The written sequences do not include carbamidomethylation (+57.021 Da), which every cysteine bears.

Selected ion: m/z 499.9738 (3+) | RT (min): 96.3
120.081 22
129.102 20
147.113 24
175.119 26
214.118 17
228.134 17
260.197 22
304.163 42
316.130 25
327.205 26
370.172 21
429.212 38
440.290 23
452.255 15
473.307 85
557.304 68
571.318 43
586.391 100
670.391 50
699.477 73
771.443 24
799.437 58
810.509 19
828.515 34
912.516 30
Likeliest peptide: KIWELELINVLK (0.99)
Modified residues: none
Molecular formula: C72H120N16O18
Calculated mass: 1496.8967 Da
Error: +1.9 ppm
Matched intensity: 76%
Bonds covered: 7 of 11
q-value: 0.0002
Observed mass: 1496.900 Da
Residues the ladder does not order: K1-E4, N9-V10
Fragment matches:
120.081 22 ?
129.102 20 y1-H2O
147.113 24 y1
175.119 26 ?
214.118 17 internal-NV
228.134 17 internal-IN
260.197 22 y2
304.163 42 ?
316.130 25 internal-WE
327.205 26 ?
370.172 21 ?
429.212 38 internal-IWE
440.290 23 ?
452.255 15 ?
473.307 85 y4
557.304 68 b4
571.318 43 ?
586.391 100 y5
670.391 50 b5
699.477 73 y6
771.443 24 a6
799.437 58 b6
810.509 19 y7-H2O
828.515 34 y7
912.516 30 b7

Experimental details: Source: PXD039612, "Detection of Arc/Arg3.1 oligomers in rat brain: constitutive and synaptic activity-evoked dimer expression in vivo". The sample was prepared from Rattus norvegicus. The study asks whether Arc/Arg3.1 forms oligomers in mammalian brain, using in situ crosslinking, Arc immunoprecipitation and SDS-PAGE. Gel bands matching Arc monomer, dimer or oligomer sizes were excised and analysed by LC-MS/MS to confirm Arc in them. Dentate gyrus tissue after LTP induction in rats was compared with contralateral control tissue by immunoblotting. Protease for the digest: trypsin. Instrument: Orbitrap Exploris 480; fragmentation: HCD.